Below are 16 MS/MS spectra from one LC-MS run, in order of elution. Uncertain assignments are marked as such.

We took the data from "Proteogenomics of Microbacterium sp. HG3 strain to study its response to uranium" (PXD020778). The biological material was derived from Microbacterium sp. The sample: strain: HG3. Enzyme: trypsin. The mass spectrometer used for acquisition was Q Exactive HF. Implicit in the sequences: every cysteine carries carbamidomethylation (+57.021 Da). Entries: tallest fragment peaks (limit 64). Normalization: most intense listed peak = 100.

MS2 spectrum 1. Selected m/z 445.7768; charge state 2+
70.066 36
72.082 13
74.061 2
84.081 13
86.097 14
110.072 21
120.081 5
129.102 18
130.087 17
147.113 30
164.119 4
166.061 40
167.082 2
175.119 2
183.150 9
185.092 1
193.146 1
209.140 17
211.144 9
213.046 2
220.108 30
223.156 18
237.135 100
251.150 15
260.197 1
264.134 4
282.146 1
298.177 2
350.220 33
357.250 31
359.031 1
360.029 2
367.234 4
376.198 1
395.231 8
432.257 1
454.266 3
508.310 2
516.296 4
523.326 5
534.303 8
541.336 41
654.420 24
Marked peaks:
ion	m/z
y1 +K	147.113
y2 +I	260.197
y3 +P	357.250
y5 +PS	541.336
y6 +I	654.420
b2 +VH	237.135
b3 +I	350.220
b5 +PS	534.303
y1-H2O	129.102
y1-NH3	130.087
y5-H2O	523.326
b5-H2O	516.296
a2	209.140
PS-H2O internal	167.082
IP-CO internal	183.150
PS internal	185.092
IP internal	211.144
HI-CO internal	223.156
HI internal	251.150
PSP-H2O internal	264.134
PSP internal	282.146
IPS internal	298.177
IPSP internal	395.231
imm. P	70.066
imm. V	72.082
imm. K-NH3	84.081
imm. L/I	86.097
imm. H	110.072
Peptide call: VHIPSPIK, probability 0.99
PTMs: none; Error: +0.6 ppm; Share of listed intensity explained: 83%; Neutral mass: 889.539 Da

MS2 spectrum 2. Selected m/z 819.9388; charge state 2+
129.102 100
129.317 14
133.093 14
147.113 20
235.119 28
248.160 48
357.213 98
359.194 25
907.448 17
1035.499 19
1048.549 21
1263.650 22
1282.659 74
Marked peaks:
ion	m/z
y1 +K	147.113
y2 +T	248.160
y9	1048.549
y11 +PH	1282.659
b3 +KID	357.213
b11	1263.650
y1-H2O	129.102
y3-NH3	359.194
PH internal	235.119
Peptide call: KIDPHTEESLIQTK, probability 0.90
PTMs: none; Error: +0.4 ppm; Share of listed intensity explained: 87%; Neutral mass: 1637.863 Da

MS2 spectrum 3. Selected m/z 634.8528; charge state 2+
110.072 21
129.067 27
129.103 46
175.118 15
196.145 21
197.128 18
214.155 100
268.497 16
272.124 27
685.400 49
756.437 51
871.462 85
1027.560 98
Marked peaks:
ion	m/z
y1 +R	175.118
y6	685.400
y7 +A	756.437
y8 +D	871.462
y10 +GV	1027.560
a2	214.155
GVD internal	272.124
Peptide call: QIGVDAPDLKGR, probability 0.90
PTMs: none; Error: +2.0 ppm; Share of listed intensity explained: 74%; Neutral mass: 1267.691 Da

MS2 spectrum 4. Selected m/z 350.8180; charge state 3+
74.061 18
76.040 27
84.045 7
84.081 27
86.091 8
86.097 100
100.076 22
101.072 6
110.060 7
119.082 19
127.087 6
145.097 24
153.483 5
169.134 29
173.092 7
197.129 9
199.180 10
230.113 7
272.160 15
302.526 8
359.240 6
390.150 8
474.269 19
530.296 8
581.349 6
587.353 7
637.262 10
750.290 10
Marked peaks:
ion	m/z
y1 +G	76.040
y2 +P	173.092
b7	750.290
imm. Q-NH3	84.045
imm. Q	101.072
Peptide call: DAYDVADQPG, probability 0.90
PTMs: none; Error: +1.9 ppm; Share of listed intensity explained: 13%; Neutral mass: 1049.432 Da

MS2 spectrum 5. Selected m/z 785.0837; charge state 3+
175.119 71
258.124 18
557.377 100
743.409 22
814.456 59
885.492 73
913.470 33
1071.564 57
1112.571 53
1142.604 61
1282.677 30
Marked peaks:
ion	m/z
y1 +R	175.119
y6	743.409
y7 +A	814.456
y8 +A	885.492
y9 +W	1071.564
y10 +A	1142.604
b8	913.470
b10 +AQ	1112.571
b12 +VA	1282.677
AW internal	258.124
Peptide call: RVITNAEEAQVAWAATNPQKR, probability 0.90
PTMs: none; Error: -0.2 ppm; Share of listed intensity explained: 83%; Neutral mass: 2352.229 Da

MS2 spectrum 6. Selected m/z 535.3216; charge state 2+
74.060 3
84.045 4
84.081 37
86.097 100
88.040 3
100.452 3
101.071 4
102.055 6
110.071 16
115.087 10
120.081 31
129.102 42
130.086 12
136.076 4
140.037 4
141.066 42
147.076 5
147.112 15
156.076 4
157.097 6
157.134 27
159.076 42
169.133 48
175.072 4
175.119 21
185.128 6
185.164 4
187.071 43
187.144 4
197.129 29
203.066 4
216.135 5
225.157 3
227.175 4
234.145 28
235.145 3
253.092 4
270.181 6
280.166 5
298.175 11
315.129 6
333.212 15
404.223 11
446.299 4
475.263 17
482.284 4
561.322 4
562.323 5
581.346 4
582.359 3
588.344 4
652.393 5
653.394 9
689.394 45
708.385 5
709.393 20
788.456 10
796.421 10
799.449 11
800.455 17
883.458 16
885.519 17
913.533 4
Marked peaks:
ion	m/z
y1 +R	175.119
y4 +GAT	404.223
y5 +A	475.263
y6 +I	588.344
y7 +T	689.394
y8 +V	788.456
y9 +P	885.519
b2 +AI	185.128
a2	157.134
PVT-H2O internal	280.166
PVT internal	298.175
imm. T	74.060
imm. L/I	86.097
Peptide call: AIPVTIAGATR, probability 0.99
PTMs: none; Error: -0.5 ppm; Share of listed intensity explained: 31%; Neutral mass: 1068.629 Da

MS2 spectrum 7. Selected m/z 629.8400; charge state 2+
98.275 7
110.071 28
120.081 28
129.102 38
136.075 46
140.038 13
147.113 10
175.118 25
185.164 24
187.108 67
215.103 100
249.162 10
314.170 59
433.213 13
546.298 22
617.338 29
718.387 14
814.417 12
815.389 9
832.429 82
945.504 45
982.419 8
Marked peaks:
ion	m/z
y1 +R	175.118
y4 +SGN	433.213
y5 +I	546.298
y6 +A	617.338
y7 +T	718.387
y8 +N	832.429
y9 +I	945.504
b2 +DV	215.103
b3 +V	314.170
y8-H2O	814.417
y8-NH3	815.389
a2	187.108
Peptide call: DVVINTAISGNR, probability 0.75; DVVLNTAISGNR, probability 0.25
These differ only by I and L, which have the same mass.
Neutral mass: 1257.665 Da

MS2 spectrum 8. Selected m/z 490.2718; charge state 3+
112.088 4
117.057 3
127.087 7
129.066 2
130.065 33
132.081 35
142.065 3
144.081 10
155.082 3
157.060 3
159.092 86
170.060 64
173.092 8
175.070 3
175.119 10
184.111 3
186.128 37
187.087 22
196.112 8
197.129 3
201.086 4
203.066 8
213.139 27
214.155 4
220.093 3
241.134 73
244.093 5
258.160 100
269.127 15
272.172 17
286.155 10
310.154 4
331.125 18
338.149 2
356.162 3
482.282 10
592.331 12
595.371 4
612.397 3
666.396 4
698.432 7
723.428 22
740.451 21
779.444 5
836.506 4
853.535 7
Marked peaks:
ion	m/z
y1 +R	175.119
y2 +P	272.172
y5 +IAR	612.397
y7 +GA	740.451
y8 +I	853.535
y11++ +SDQ	592.331
b2 +WV	286.155
y4-NH3	482.282
y5-NH3	595.371
y6-NH3	666.396
y7-NH3	723.428
y8-NH3	836.506
a2	258.160
GA internal	129.066
SD-CO internal	175.070
SD internal	203.066
DQ internal	244.093
SDQ internal	331.125
imm. R-NH3	112.088
imm. W	159.092
Peptide call: WVSDQIGAIARPR, probability 0.99
PTMs: none; Error: -0.7 ppm; Share of listed intensity explained: 47%; Neutral mass: 1467.794 Da

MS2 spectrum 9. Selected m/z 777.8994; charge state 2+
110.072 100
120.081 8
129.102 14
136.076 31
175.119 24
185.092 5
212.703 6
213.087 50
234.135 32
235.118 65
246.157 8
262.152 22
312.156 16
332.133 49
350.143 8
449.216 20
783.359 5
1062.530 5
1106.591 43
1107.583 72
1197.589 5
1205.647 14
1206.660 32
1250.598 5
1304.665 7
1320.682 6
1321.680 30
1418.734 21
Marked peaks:
ion	m/z
y1 +R	175.119
y2 +S	262.152
y7	783.359
y10 +PLI	1106.591
y11 +V	1205.647
y12 +D	1320.682
b2 +HP	235.118
b3 +D	350.143
b4 +V	449.216
b10	1107.583
b3-H2O	332.133
PD-CO internal	185.092
PD internal	213.087
PDV internal	312.156
imm. H	110.072
imm. F	120.081
Peptide call: HPDVPLISFTGESR, probability 0.99
PTMs: none; Error: +0.3 ppm; Share of listed intensity explained: 72%; Neutral mass: 1553.784 Da

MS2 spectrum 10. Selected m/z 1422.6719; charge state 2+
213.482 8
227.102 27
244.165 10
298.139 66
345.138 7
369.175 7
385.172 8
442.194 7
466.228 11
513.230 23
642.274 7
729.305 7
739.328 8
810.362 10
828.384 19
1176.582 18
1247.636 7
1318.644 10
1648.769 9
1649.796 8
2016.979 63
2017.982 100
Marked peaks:
ion	m/z
y2 +PK	244.165
y12	1176.582
y14 +AA	1318.644
y22	2016.979
b4	345.138
b5 +P	442.194
b7 +EA	642.274
b8 +S	729.305
b9 +V	828.384
b9-H2O	810.362
APE internal	298.139
AAPE internal	369.175
PEAS internal	385.172
y22 M+1	2017.982
Peptide call: SDAAPEASVPAEASATAAASATAETTEAAPK, probability 0.90
PTMs: none; Error: -0.6 ppm; Share of listed intensity explained: 77%; Neutral mass: 2843.329 Da

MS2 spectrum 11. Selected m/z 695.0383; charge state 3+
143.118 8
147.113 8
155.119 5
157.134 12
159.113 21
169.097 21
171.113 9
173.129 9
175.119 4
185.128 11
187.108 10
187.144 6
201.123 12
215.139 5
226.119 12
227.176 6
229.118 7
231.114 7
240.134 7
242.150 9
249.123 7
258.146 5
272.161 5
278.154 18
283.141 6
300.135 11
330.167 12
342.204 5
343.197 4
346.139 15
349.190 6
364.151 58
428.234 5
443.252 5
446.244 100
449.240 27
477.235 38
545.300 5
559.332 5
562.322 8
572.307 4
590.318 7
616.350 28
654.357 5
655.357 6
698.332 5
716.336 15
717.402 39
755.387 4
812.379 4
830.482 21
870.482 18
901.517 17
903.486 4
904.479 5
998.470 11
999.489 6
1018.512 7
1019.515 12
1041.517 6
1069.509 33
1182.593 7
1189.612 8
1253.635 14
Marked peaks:
ion	m/z
y1 +K	147.113
y2 +M	278.154
y3 +A	349.190
y4 +P	446.244
y5 +I	559.332
y6 +G	616.350
y7 +T	717.402
y8 +I	830.482
y9 +A	901.517
b2 +SV	187.108
b3 +A	258.146
b7	716.336
b10 +PQG	998.470
b11 +A	1069.509
b12 +L	1182.593
b13 +A	1253.635
b19++	903.486
y4-H2O	428.234
y18-H2O++	904.479
b2-H2O	169.097
b3-H2O	240.134
b7-H2O	698.332
a2	159.113
a11	1041.517
VA-CO internal	143.118
AL-CO internal	157.134
VA internal	171.113
AL internal	185.128
IT-CO internal	187.144
IT internal	215.139
PQ internal	226.119
GAL internal	242.150
ITG internal	272.161
PQG internal	283.141
PAM internal	300.135
AITG internal	343.197
Peptide call: SVAYHGTPQGALAITGIPAMK, probability 0.99
PTMs: none; Error: -0.1 ppm; Share of listed intensity explained: 62%; Neutral mass: 2082.093 Da

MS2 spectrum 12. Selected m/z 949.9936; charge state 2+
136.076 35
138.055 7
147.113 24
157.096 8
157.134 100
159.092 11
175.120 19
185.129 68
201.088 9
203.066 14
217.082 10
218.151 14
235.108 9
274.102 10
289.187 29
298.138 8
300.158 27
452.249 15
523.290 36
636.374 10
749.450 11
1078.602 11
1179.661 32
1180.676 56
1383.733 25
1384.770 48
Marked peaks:
ion	m/z
y1 +K	147.113
y2 +A	218.151
y3 +A	289.187
y4 +Y	452.249
y5 +A	523.290
y6 +L	636.374
y7 +L	749.450
y10 +DTL	1078.602
y11 +T	1179.661
y13 +GF	1383.733
b2 +AL	185.129
b3 +D	300.158
a2	157.134
DS internal	203.066
SE internal	217.082
AY internal	235.108
SEG internal	274.102
imm. Y	136.076
Peptide call: ALDSEGFTDTLLLAYAAK, probability 0.99
PTMs: none; Error: +2.8 ppm; Share of listed intensity explained: 74%; Neutral mass: 1897.973 Da

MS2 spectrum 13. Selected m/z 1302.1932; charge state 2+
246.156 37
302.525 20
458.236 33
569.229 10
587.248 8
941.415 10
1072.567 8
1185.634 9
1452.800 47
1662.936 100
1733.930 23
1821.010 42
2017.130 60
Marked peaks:
ion	m/z
y2 +AR	246.156
y4 +PD	458.236
y10	1072.567
y11 +I	1185.634
y14 +PAV	1452.800
y16 +PL	1662.936
y18 +SA	1821.010
y20 +PV	2017.130
b7	587.248
b7-H2O	569.229
Peptide call: GADAGSQPVSAPLPAVISITEALPDAR, probability 0.90
PTMs: none; Error: +4.5 ppm; Share of listed intensity explained: 87%; Neutral mass: 2602.372 Da

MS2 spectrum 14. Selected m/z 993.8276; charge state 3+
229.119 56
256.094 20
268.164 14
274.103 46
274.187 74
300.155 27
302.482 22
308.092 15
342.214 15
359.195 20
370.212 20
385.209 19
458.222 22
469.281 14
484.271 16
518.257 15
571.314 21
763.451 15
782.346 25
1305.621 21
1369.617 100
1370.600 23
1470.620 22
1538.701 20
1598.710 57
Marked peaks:
ion	m/z
y6	782.346
y11	1369.617
y14 +GAT	1598.710
b3 +ASD	274.103
b5 +LA	458.222
b6 +L	571.314
b3-H2O	256.094
DL internal	229.119
DLA internal	300.155
EALA internal	385.209
Peptide call: ASDLALVEALALDVGATPLEM(+15.99)TPEEHDR, probability 0.60; none of these, probability 0.40
Neutral mass: 2978.461 Da

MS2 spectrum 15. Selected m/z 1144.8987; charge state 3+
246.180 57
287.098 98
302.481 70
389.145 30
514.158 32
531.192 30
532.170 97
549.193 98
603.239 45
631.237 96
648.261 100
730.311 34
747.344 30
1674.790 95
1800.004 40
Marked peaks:
ion	m/z
y2 +VK	246.180
y16	1800.004
b3 +DNG	287.098
b5 +FD	549.193
b6 +V	648.261
b7 +V	747.344
b5-H2O	531.192
b5-NH3	532.170
b6-NH3	631.237
b7-NH3	730.311
Peptide call: DNGFDVVGEAGDGETAVALATELRPDLVIM(+15.99)DVK, probability 0.60; none of these, probability 0.40
Neutral mass: 3431.674 Da

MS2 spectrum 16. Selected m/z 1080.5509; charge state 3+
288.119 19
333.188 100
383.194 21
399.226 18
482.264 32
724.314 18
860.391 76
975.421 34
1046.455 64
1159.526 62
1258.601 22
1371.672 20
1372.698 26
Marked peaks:
ion	m/z
y3 +GTR	333.188
y8	860.391
y9 +D	975.421
y10 +A	1046.455
y11 +I	1159.526
y12 +V	1258.601
y13 +L	1371.672
b4	399.226
b5-H2O	482.264
GET internal	288.119
Peptide call: VIGETIDSVLAQEGVDLELVIADHSSTDGTR, probability 0.90
PTMs: none; Error: +3.2 ppm; Share of listed intensity explained: 87%; Neutral mass: 3238.631 Da